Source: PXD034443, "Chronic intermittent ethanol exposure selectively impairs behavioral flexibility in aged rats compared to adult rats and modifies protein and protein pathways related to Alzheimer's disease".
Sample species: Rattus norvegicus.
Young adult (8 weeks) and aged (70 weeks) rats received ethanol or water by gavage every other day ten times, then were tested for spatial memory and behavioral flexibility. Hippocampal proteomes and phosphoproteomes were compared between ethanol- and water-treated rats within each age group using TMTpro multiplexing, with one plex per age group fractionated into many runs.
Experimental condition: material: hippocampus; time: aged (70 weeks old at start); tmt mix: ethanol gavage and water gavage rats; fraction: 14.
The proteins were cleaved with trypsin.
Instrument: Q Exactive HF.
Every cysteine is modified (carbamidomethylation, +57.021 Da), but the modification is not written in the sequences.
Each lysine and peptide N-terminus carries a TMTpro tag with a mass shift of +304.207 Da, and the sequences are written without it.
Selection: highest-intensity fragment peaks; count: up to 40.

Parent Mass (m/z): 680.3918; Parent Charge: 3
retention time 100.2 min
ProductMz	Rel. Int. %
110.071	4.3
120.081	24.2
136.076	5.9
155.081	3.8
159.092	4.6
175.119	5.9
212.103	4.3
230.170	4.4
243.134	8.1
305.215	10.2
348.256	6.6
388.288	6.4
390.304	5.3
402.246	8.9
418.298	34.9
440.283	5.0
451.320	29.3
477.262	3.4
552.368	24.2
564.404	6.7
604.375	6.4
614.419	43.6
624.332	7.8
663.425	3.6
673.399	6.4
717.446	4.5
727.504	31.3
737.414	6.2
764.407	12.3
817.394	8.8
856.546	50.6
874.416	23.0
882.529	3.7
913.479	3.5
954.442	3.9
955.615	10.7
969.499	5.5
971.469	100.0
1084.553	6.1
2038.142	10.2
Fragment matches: 175.12 y1, 402.25 y3, 817.39 y7, 874.42 y8, 971.47 y9, 1084.55 y10, 418.30 b1, 614.42 b3, 727.50 b4, 856.55 b5, 955.62 b6, 954.44 y9-17, 390.30 a1, 155.08 internal PG, 212.10 internal PGG, 243.13 internal LE, 159.09 imm(W), 305.22 cleaved tag
Top candidate: LPVLEVLPGGGWDNLR
Conf.: 0.99
Modifications: only the fixed ones; Molecular formula: C88[13C]7H152N22[15N]2O25; Theoretical neutral mass: 2038.1536 Da; Precursor mass error: -0.0 ppm; Backbone bonds with an ion: 10 of 15